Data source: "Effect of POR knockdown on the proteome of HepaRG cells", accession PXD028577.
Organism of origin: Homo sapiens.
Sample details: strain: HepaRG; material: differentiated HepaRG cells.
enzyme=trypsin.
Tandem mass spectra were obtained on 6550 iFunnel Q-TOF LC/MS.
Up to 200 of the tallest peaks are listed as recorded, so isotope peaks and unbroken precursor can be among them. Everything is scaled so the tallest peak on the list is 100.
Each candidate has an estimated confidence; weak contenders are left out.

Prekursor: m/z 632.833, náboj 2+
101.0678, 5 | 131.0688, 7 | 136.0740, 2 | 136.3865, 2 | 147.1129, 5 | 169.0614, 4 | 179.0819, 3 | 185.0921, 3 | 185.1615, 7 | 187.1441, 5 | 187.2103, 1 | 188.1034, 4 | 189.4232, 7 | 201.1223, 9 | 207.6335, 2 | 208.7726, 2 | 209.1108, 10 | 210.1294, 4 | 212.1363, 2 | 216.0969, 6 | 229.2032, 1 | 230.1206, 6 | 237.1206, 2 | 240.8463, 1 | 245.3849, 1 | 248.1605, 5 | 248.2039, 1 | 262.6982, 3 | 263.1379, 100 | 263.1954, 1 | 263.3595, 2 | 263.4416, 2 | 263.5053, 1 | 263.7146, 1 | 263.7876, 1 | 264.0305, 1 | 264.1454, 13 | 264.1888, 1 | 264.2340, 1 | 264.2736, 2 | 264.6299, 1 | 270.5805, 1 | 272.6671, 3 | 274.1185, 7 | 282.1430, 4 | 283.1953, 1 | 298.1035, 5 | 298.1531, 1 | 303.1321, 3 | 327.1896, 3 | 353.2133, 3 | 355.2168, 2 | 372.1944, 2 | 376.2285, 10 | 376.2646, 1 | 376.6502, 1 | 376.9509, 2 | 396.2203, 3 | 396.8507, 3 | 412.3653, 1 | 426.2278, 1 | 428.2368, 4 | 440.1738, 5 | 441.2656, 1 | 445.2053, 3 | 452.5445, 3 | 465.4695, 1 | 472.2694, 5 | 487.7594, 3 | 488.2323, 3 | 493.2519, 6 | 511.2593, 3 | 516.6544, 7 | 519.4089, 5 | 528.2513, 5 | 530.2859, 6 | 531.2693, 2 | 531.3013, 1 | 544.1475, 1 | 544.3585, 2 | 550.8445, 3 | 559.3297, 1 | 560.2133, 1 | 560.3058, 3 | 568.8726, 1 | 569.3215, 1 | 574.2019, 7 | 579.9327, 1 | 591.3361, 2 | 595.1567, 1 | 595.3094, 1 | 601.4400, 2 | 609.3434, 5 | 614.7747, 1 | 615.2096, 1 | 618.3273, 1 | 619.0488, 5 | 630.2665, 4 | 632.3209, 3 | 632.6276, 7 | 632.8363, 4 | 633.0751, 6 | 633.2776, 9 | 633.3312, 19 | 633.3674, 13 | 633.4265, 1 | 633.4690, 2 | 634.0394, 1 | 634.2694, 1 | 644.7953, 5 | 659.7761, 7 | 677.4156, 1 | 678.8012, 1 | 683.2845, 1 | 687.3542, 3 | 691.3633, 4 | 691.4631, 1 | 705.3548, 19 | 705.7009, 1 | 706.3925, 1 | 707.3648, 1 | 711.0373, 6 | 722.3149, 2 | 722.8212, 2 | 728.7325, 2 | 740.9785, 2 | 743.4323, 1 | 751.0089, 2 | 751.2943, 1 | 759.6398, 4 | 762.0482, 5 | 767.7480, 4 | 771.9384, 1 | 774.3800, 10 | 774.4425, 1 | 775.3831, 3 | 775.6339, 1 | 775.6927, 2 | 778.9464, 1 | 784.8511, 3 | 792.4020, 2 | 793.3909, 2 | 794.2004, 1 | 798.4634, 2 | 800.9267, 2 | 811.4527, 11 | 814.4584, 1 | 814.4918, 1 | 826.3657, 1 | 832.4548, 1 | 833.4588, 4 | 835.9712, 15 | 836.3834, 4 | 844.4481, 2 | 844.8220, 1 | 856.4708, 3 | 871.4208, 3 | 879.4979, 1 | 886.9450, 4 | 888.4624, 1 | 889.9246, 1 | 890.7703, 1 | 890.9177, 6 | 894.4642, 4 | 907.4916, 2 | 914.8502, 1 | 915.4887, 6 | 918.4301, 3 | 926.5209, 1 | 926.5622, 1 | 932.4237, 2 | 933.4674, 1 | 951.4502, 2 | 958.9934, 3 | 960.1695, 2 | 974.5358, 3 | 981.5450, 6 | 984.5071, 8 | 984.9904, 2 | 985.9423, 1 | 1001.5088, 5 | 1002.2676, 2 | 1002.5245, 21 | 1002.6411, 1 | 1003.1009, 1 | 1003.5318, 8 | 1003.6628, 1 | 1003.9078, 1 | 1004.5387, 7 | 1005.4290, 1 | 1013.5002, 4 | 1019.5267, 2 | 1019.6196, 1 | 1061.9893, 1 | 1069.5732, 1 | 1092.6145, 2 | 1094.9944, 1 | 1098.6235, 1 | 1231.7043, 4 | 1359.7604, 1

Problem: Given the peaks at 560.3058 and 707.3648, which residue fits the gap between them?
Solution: The residue mass of phenylalanine (F) is 147.0684, which matches the gap of 147.0590.

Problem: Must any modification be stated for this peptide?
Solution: Nope.

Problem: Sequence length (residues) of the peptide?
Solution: 11 residues.

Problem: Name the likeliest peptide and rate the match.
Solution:
  SPPYIFSPIPF (confidence 0.99)

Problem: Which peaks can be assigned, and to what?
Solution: 263.1379 y2+ | 560.3058 y5+ | 707.3648 y6+ | 185.0921 b2+ | 282.1430 b3+ | 445.2053 b4+ | 705.3548 b6+ | 792.4020 b7+ | 1002.5245 b9+ | 687.3542 b6-H2O+ | 774.3800 b7-H2O+ | 871.4208 b8-H2O+ | 984.5071 b9-H2O+ | 974.5358 a9+ | 632.8363 prec++ | 618.3273 internal-PPYIF | 136.0740 immonium Y | 775.3831 b7-H2O+ iso1 | 1003.5318 b9+ iso1 | 1004.5387 b9+ iso2